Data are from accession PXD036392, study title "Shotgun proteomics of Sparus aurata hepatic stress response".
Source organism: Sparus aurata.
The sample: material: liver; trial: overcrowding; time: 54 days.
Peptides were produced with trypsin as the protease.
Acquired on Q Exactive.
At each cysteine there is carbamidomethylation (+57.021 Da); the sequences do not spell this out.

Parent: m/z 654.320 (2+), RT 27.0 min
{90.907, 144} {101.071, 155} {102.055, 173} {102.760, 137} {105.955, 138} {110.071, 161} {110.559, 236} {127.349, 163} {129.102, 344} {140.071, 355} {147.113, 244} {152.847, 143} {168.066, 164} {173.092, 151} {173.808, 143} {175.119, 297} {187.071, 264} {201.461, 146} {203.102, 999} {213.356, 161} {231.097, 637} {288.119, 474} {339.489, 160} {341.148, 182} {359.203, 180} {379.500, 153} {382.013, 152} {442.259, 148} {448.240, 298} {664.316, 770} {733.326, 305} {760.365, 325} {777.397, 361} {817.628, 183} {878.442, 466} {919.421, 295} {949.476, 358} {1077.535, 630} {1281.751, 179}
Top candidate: TEGAATITDTAEK, probability 99%
Modifications: none
Calculated monoisotopic mass: 1306.6252 Da
Intensity explained: 61%
Bond coverage: 8 of 12
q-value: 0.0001
Protein: Vitellogenin domain-containing protein (pum2, A0A671WBH0)
Species: Sparus aurata
Observed mass: 1306.625 Da
Marked peaks: y1 (147.113) | y4 (448.240) | y6 (664.316) | y7 (777.397) | y8 (878.442) | y9 (949.476) | y11 (1077.535) | b2 (231.097) | b3 (288.119) | y1-H2O (129.102) | y7-NH3 (760.365) | b4-H2O (341.148) | a2 (203.102) | internal-AT (173.092) | internal-EG (187.071) | Imm-E (102.055)